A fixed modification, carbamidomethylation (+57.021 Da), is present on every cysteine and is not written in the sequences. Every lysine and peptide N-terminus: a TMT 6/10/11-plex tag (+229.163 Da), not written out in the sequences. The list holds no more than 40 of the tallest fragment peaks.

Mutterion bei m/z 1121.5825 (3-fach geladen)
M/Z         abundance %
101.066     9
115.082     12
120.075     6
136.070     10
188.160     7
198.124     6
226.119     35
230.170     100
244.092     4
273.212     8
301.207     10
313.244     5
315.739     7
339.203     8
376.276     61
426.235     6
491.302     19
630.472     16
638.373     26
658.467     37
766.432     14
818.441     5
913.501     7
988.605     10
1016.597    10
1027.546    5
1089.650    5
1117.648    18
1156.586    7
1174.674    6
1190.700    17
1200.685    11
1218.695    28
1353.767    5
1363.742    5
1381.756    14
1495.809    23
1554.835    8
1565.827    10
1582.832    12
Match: AKPTCTTYNSPQLSAQENFQFDK
Match confidence: almost certain, 99%
Error: +1.1 ppm
Bond coverage: 15 of 22
From protein: MTOR-associated protein MEAK7 (MEAK7, Q6P9B6)
Protein positions: 383-405
Neutral mass: 3361.726 Da
Fragment matches: y1 (376.276), y2 (491.302), y3 (638.373), y4 (766.432), y5 (913.501), y6 (1027.546), y7 (1156.586), b1 (301.207), b2 (658.467), b5 (1016.597), b6 (1117.648), b7 (1218.695), b8 (1381.756), b9 (1495.809), b10 (1582.832), b7-H2O (1200.685), b8-H2O (1363.742), a1 (273.212), a2 (630.472), a5 (988.605), a6 (1089.650), a7 (1190.700), a8 (1353.767), a10 (1554.835), int. PQ-CO (198.124), int. PQ (226.119), int. EN (244.092), int. PQL (339.203), int. SPQL (426.235), whole tag (230.170)

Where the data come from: Species: Homo sapiens. Conditions of this sample: material: secretome (cell culture supernatant). enzyme=trypsin. Spectra were acquired on Q Exactive.